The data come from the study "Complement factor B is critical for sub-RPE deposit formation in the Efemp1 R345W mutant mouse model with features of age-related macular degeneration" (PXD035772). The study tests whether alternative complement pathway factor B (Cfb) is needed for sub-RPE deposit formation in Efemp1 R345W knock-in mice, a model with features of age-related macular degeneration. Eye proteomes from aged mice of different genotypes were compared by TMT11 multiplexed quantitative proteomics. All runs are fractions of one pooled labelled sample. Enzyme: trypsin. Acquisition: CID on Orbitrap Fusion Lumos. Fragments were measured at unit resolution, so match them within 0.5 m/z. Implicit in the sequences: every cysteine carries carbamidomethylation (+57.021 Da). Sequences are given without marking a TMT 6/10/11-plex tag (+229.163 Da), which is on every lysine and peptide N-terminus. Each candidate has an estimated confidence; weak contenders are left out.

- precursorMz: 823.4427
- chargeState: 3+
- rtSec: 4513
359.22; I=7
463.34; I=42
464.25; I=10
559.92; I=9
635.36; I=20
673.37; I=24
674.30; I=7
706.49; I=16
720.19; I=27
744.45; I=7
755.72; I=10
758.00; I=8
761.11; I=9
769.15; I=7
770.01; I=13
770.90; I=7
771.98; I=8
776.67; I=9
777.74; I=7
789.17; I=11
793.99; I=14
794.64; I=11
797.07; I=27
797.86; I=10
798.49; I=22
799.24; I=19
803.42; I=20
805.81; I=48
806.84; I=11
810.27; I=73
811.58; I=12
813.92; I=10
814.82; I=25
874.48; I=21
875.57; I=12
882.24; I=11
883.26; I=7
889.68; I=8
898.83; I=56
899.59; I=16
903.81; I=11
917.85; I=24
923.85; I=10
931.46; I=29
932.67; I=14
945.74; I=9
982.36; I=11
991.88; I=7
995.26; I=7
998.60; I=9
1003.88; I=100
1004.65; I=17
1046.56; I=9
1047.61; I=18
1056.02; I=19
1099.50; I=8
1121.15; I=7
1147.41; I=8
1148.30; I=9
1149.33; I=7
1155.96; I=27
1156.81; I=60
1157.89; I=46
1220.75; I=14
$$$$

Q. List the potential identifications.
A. EQGEARPSPGLSVGPAAGDSK 99%

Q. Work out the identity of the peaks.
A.
ion	m/z
y2	463.34
y4	635.36
y5	706.49
y7	874.48
y8	931.46
y17²⁺	898.83
y19²⁺	991.88
b4	673.37
b5	744.45
b12²⁺	720.19
b16²⁺	882.24
b19²⁺	1003.88
y17-H2O²⁺	889.68
b14-H2O²⁺	789.17
y2 13C	464.25
b4 13C	674.30
y7 13C	875.57

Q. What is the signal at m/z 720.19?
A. m/z 720.19 is due to b12²⁺, that is, the first 12 residues (EQGEARPSPGLS), charge 2+.

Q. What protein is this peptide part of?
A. Retinal homeobox protein Rx (Rax, O35602), residues 105 to 125; the same sequence is also encoded elsewhere (other genes: 2).

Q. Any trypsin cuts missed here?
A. None were missed.